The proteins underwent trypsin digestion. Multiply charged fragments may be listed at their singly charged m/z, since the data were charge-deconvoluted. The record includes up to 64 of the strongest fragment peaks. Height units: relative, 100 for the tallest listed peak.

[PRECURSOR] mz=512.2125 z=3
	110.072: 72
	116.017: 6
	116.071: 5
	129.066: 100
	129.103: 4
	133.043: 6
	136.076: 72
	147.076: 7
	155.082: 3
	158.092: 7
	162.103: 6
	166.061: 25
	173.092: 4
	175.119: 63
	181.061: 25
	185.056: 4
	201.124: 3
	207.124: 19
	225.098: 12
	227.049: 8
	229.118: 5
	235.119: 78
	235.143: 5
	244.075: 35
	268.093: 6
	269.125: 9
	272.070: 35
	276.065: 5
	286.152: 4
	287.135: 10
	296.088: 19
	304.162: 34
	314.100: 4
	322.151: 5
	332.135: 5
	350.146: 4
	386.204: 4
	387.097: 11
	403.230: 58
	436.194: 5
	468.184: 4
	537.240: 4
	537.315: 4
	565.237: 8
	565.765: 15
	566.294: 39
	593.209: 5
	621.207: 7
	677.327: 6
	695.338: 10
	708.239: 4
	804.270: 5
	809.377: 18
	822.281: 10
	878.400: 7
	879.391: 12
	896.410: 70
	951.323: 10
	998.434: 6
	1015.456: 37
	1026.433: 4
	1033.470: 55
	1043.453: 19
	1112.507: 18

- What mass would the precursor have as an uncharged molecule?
  1533.616 Da, i.e. (m/z − 1.00728) × 3.

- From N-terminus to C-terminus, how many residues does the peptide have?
  Peptide length = 12 residues.

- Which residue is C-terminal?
  Arginine, written R.

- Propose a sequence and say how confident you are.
  EC[+57.0215]DPHSNEYVER [0.99]

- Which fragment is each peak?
  - 110.07: Imm-H
- 133.04: Imm-C(cam)
- 136.08: Imm-Y
- 158.09: y1-NH3
- 175.12: y1
- 201.12: internal VE-CO
- 207.12: internal PH-CO
- 225.10: internal HS
- 229.12: internal VE
- 235.12: internal PH
- 272.07: b2-H2O
- 276.07: internal C[+57.0215]D
- 286.15: y2-H2O
- 287.14: y2-NH3
- 304.16: y2
- 322.15: internal PHS
- 350.15: internal DPH
- 386.20: y3-NH3
- 387.10: b3-H2O
- 403.23: y3
- 436.19: internal PHSN
- 468.18: internal HSNE
- 565.24: internal PHSNE
- 565.77: y9^2
- 566.29: y4
- 621.21: b5-H2O
- 677.33: y5-H2O
- 695.34: y5
- 708.24: b6-H2O
- 809.38: y6
- 822.28: b7-H2O
- 878.40: y7-H2O
- 879.39: y7-NH3
- 896.41: y7
- 951.32: b8-H2O
- 1015.46: y8-H2O
- 1033.47: y8
- 1112.51: y9-H2O